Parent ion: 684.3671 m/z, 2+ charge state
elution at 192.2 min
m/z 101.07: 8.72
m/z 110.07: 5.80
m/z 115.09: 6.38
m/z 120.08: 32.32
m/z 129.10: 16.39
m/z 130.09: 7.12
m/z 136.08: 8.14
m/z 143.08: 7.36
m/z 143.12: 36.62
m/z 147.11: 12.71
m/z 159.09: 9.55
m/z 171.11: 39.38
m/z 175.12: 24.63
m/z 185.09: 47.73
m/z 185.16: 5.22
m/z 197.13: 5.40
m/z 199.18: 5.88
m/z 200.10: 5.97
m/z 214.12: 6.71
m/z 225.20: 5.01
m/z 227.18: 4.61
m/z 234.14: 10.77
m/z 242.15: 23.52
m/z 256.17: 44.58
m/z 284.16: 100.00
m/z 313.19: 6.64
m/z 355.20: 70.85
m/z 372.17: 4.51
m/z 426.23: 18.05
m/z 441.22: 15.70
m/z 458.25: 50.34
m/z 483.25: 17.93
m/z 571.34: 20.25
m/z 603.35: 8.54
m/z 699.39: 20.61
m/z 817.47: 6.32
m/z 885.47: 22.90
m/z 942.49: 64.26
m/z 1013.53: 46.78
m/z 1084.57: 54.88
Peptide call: (ac)-AAVAAGWQLPWR
Confidence: 99%
Modified residues: acetylation on the N-terminus | Theoretical neutral mass: 1366.7146 Da | Matched intensity: 84% | Backbone bonds with an ion: 9 of 11 | Taxon: Taeniopygia guttata | Neutral mass: 1366.720 Da
Interpreted peaks:
- Imm-Q, 101.07
- int(AA-CO), 115.09
- int(AA), 143.08
- int(AV-CO), 143.12
- Imm-W, 159.09
- int(AV), 171.11
- y1, 175.12
- b2, 185.09
- int(AAG), 200.10
- int(QL), 242.15
- a3, 256.17
- b3, 284.16
- int(AVAA), 313.19
- b4, 355.20
- int(GWQ), 372.17
- b5, 426.23
- y3-NH3, 441.22
- y3, 458.25
- b6, 483.25
- y4, 571.34
- y5, 699.39
- y6, 885.47
- y7, 942.49
- y8, 1013.53
- y9, 1084.57

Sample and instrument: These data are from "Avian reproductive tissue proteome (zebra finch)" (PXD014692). This one is from Taeniopygia guttata. The study characterises the germline-restricted chromosome (GRC) of the zebra finch and tests whether GRC-linked gene paralogs are translated. Testes from seven males and ovaries from two females were analysed by gel-fractionated shotgun proteomics, searching for peptides specific to GRC-linked versus autosomal paralogs. The sample: run type: fraction series; extract: RIPA buffer protein extract, SDS-PAGE in-gel tryptic digest. Protein digestion was performed with trypsin. Data were collected with HCD fragmentation on Q Exactive.